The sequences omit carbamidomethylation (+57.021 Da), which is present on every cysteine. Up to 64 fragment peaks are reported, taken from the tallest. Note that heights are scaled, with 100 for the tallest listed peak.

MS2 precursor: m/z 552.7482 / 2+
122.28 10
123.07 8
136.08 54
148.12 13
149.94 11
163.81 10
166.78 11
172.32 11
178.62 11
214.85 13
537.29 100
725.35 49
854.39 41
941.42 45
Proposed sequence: YSEGMPHQR (99%)
PTMs: none | Chemical formula: C46H69N15O15S | Calculated mass: 1103.4818 Da | Backbone bonds with an ion: 4 of 8 | Residues whose order the peaks leave open: G4-M5, P6-R9
Matched peaks: 136.08: Imm-Y, 537.29: y4, 725.35: y6, 854.39: y7, 941.42: y8

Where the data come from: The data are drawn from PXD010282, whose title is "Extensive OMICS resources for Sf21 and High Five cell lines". The study's record names Spodoptera frugiperda and Trichoplusia ni. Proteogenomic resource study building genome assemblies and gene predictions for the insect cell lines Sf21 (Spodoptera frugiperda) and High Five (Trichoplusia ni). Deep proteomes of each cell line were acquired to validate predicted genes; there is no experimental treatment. Sample details: strain: High Five; material: cells; extract: tryptic peptides, high pH reversed-phase prefractionated; method: MaxQuant Andromeda peak list, HCD FTMS. Proteolysis: trypsin. Where isotope peaks gave a fragment's charge, it was converted to its singly charged m/z.